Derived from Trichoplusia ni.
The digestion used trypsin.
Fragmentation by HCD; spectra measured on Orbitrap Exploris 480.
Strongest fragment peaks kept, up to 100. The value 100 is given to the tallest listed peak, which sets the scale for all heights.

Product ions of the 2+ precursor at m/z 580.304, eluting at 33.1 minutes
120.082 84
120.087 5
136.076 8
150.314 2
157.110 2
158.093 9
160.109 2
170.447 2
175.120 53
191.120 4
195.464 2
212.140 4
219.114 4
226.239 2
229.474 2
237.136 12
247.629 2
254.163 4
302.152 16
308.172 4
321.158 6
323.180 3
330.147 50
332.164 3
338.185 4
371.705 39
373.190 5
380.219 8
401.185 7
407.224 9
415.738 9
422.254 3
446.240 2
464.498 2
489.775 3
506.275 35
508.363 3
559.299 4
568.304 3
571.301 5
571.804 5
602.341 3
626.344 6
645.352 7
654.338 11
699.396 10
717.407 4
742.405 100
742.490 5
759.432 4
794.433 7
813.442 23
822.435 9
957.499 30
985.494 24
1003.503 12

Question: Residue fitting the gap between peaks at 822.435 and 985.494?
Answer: The gap comes to 163.059. The residue that fits is tyrosine (Y), residue mass 163.063.

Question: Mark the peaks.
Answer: 175.120 [y1 +R], 338.185 [y2 +Y], 506.275 [y4 +PA], 759.432 [y6 +PR], 380.219 [y6^2], 415.738 [y7^2 +A], 330.147 [b3 +(pyro)-QAF], 401.185 [b4 +A], 654.338 [b6 +PR], 822.435 [b8 +PA], 985.494 [b9 +Y], 157.110 [y1-H2O], 158.093 [y1-NH3], 321.158 [y2-NH3], 645.352 [y5-NH3], 323.180 [y5-NH3^2], 742.405 [y6-NH3], 371.705 [y6-NH3^2], 813.442 [y7-NH3], 407.224 [y7-NH3^2], 302.152 [a3], 373.190 [a4], 626.344 [a6], 794.433 [a8], 957.499 [a9], 571.301 [precursor-H2O^2], 191.120 [int AF-CO], 219.114 [int AF], 254.163 [int PR], 332.164 [int PAY], 422.254 [int APRP], 120.082 [imm(F)], 136.076 [imm(Y)], 571.804 [precursor-H2O^2 isotope]

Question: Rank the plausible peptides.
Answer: (pyro)-QAFAPRPAYR
Confidence: 0.98
Also possible: none in contention

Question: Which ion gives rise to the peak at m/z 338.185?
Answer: Peak m/z 338.185 -> y2: the last 2 residues (YR), charge 1+.

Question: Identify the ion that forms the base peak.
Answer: The ion y6-NH3 accounts for m/z 742.405: the last 6 residues (PRPAYR), charge 1+ after loss of ammonia.

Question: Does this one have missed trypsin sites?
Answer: None were missed.

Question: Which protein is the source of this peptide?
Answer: Ras GTPase-activating protein-binding protein 2 (LOC113493164, A0A7E5VES6), residues 429 to 438.